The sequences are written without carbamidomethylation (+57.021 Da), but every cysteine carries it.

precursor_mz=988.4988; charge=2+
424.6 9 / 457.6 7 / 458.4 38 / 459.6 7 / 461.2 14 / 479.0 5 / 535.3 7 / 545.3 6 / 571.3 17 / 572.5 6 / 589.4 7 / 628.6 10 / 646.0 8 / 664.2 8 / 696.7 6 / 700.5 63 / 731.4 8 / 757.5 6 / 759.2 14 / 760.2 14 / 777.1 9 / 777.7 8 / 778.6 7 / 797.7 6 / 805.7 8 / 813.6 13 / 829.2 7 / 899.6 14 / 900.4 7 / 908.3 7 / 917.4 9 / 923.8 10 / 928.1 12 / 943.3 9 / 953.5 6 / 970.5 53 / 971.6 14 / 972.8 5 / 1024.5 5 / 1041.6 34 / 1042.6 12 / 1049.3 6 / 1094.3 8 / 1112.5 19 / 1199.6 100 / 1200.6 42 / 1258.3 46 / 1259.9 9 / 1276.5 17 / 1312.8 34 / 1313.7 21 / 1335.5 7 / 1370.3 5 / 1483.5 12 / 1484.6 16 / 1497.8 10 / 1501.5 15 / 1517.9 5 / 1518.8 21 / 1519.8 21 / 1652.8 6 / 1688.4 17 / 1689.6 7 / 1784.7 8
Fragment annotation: 458.4 y4, 571.3 y5 +I, 700.5 y6 +E, 813.6 y7 +I, 1041.6 y9 +NN, 1112.5 y10 +A, 1199.6 y11 +S, 1312.8 y12 +I, 1497.8 y14 +GQ, 479.0 b4, 664.2 b6 +GQ, 1049.3 b10, 1276.5 b12 +NI, 1518.8 b14 +EI, 1024.5 y9-NH3, 461.2 b4-H2O, 759.2 b7-H2O, 917.4 b9-H2O, 572.5 y5 isotope, 1042.6 y9 isotope, 1200.6 y11 isotope, 1313.7 y12 isotope, 1519.8 b14 isotope
Best hit: EGYEGQISANNIEIGIIR - firm
PTMs: none
Chemical formula: C85H138N24O30
Calculated mass: 1975.0011 Da
Explained intensity: 55%
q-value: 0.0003
Source protein: Proteasome subunit alpha type-2 (PAB1, Q10KF0)
Organism: Oryza sativa
Order not fixed by the main ion series: E1-E4, G5-Q6, G15-R18

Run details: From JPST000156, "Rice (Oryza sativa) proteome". Organism(s): Oryza sativa. The sample: material: undifferentiated cultured cells; extract: tryptic digest; fraction: IEF fraction 1. The protease used was trypsin. Source instrument: LTQ Orbitrap. The fragment scans are low resolution (about ±0.5 m/z).